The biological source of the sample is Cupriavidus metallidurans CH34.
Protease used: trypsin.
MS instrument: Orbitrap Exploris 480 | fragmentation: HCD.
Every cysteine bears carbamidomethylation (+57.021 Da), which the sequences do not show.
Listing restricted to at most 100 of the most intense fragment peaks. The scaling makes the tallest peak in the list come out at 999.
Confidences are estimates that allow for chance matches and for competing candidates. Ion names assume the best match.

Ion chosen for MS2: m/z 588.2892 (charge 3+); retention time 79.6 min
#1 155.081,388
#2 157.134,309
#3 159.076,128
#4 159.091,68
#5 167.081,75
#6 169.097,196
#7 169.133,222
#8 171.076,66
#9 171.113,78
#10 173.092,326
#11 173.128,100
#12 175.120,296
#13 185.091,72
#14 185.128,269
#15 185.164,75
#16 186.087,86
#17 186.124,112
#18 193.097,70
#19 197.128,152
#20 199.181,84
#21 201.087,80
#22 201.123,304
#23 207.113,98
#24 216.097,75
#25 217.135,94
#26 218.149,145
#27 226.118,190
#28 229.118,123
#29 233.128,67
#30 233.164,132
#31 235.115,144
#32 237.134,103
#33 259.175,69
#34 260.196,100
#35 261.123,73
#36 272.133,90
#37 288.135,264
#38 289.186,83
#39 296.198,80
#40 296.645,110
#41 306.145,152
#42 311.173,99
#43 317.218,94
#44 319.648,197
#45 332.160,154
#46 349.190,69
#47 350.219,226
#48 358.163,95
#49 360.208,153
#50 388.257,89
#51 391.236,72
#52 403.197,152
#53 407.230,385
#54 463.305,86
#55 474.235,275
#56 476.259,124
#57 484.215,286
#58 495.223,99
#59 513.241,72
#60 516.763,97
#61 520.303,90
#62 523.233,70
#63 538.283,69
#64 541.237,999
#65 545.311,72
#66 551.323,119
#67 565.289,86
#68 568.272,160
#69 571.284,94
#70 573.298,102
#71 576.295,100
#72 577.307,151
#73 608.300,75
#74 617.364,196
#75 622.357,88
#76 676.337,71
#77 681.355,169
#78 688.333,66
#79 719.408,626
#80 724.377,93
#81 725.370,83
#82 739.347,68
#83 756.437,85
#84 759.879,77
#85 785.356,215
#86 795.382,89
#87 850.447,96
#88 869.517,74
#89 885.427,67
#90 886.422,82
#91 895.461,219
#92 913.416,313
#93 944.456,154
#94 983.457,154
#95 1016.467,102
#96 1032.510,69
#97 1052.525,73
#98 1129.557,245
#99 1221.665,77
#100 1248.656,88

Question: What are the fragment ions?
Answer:
y3	317.218
y4	388.257
y5	551.323
y6	622.357
y7	719.408
y7++	360.208
y8	850.447
b2	272.133
b4	484.215
b5	541.237
b6++	319.648
b7	785.356
b8	913.416
a5	513.241
a8	885.427
int(AYA)	306.145
int(PAY)	332.160
int(PAYA)	403.197
int(PAYAA)	474.235

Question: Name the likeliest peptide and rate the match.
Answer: RDPN[Deamidated]GPFQMPAYAAVK [probable, 95%]

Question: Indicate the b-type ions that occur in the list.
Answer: b2, b4, b5, b6, b7 and b8.

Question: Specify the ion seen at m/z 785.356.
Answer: m/z 785.356: b7, the first 7 residues (RDPNGPF), charge 1+.

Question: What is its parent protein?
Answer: Leucine/isoleucine/valine transporter subunit, periplasmic-binding component of ABC superfamily (livK1, Q1LKG9), residues 299 to 314.